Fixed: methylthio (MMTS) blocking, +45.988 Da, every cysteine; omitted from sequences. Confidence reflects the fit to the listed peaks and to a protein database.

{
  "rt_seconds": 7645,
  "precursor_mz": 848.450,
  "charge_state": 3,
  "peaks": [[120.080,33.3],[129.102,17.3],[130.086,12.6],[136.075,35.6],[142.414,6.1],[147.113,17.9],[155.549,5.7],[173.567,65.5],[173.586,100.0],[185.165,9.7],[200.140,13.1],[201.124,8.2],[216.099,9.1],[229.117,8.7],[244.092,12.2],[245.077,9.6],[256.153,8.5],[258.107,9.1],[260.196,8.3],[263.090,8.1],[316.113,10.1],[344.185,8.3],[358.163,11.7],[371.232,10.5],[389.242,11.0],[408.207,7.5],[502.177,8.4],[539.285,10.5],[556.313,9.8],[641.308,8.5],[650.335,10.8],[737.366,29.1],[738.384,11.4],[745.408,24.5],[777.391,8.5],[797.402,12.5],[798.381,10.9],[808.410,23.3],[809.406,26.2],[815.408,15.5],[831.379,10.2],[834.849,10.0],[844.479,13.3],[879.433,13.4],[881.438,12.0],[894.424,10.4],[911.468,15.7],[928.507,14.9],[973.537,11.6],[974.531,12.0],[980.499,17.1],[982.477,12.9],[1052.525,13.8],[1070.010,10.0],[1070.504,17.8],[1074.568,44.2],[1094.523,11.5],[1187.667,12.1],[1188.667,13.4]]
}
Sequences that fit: {"QVNTLMQLLDEALTEVDQIELK": "99%"}
Mods: none; Chemical formula: C110H187N27O39S; Backbone bonds with an ion: 11 of 21; Source protein: Exocyst complex component 1 (Exoc1, Q8R3S6); Precursor neutral mass: 2542.328 Da
Peak labels: 1074.568 is y9; 745.408 is y6; 808.410 is y14++; 147.113 is y1; 129.102 is y1-H2O; 911.468 is b8-NH3; 815.408 is b7; 928.507 is b8; 1188.667 is y10 13C; 844.479 is y7; 200.140 is a2; 130.086 is y1-NH3; 797.402 is b7-H2O; 1187.667 is y10; 358.163 is internal LDE; 973.537 is y8; 389.242 is y3; 798.381 is b7-NH3; 539.285 is b5-NH3; 371.232 is y3-H2O; 316.113 is internal DEA; 556.313 is b5; 260.196 is y2; 344.185 is internal LTE

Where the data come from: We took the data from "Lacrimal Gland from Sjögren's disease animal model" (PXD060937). Source organism: Mus musculus. Conditions of this sample: material: lacrimal gland; strain: BALB/c; health: healthy control; time: 38 weeks of age; extract: urea lysate, S-Trap tryptic digest. Peptides were produced with trypsin as the protease. MS2 spectra: HCD, acquired on Orbitrap Fusion ETD.